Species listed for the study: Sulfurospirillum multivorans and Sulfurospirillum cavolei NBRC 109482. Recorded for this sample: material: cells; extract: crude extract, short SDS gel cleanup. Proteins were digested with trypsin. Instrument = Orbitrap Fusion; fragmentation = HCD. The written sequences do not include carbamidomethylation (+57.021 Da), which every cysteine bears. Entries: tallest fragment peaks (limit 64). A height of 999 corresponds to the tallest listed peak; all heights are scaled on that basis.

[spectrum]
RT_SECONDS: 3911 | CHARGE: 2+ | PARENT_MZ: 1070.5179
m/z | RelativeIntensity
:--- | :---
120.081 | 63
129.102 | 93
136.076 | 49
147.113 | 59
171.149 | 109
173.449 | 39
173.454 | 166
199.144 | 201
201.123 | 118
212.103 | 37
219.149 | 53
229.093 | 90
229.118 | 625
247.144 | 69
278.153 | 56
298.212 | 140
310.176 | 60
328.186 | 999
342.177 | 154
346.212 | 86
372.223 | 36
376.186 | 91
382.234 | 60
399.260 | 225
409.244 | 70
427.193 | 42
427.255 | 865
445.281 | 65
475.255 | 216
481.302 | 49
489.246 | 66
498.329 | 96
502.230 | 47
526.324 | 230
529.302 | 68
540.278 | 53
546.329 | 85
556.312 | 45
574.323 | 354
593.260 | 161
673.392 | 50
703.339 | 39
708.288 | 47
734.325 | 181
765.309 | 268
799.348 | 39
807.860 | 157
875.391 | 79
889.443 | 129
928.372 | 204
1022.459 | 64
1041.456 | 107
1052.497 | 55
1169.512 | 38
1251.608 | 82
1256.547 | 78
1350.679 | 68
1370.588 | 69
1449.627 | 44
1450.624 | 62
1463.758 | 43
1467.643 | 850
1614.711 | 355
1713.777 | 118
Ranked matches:
1) VEVVVFPNSQLYGDGEEMK, confident, 99%
Mods: none
Error: +0.9 ppm
Share of listed intensity explained: 78%
Backbone bonds with an ion: 15 of 18
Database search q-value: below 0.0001
Ions assigned: 147.11 [y1 +K] | 278.15 [y2 +M] | 593.26 [y5 +GEE] | 708.29 [y6 +D] | 765.31 [y7 +G] | 928.37 [y8 +Y] | 1041.46 [y9 +L] | 1169.51 [y10 +Q] | 1256.55 [y11 +S] | 1370.59 [y12 +N] | 1467.64 [y13 +P] | 734.33 [y13(2+)] | 1614.71 [y14 +F] | 807.86 [y14(2+)] | 1713.78 [y15 +V] | 229.12 [b2 +VE] | 328.19 [b3 +V] | 427.26 [b4 +V] | 526.32 [b5 +V] | 673.39 [b6 +F] | 129.10 [y1-H2O] | 1449.63 [y13-H2O] | 1450.62 [y13-NH3] | 799.35 [y14-NH3(2+)] | 310.18 [b3-H2O] | 409.24 [b4-H2O] | 201.12 [a2] | 399.26 [a4] | 498.33 [a5] | 171.15 [VV-CO internal] | 199.14 [VV internal] | 212.10 [PN internal] | 219.15 [VF-CO internal] | 247.14 [VF internal] | 298.21 [VVV internal] | 346.21 [VVF internal] | 427.19 [PNSQ internal] | 445.28 [VVVF internal] | 540.28 [PNSQL internal] | 703.34 [PNSQLY internal] | 120.08 [Imm-F] | 136.08 [Imm-Y]